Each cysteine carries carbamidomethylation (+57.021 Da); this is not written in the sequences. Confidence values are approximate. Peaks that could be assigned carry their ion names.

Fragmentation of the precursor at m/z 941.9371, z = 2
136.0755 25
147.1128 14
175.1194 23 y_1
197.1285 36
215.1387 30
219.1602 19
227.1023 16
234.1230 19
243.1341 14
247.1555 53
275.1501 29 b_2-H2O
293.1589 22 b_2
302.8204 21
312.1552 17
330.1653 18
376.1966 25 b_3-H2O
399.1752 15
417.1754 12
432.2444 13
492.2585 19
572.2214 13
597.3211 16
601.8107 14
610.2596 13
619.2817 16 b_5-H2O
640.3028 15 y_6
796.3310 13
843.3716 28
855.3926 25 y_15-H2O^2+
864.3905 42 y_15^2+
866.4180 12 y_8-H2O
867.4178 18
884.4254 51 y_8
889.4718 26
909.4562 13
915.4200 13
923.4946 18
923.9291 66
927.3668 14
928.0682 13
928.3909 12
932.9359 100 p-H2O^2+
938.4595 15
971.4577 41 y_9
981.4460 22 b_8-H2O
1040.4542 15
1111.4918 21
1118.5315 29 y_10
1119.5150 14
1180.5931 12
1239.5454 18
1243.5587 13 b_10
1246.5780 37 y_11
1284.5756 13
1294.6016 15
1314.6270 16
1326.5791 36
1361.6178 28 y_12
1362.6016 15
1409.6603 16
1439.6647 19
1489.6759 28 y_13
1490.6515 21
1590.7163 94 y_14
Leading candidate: [Acetyl]-LHTQDQFSPFSFSSGR
Probability: 85%
PTMs: acetylation on the N-terminus
Matched intensity: 43%
Bond coverage: 10 of 15
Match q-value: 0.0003
From protein: Methylcrotonoyl-CoA carboxylase subunit alpha, mitochondrial (Mccc1, Q99MR8)
Precursor neutral mass: 1881.860 Da
Order not fixed by the main ion series: P9-F10, S11-G15

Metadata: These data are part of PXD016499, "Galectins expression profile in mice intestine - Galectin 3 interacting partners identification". Species: Mus musculus. Sample details: strain: C57BL/6; material: jejunum enterocytes. The proteins underwent trypsin digestion. Fragmentation was carried out by HCD.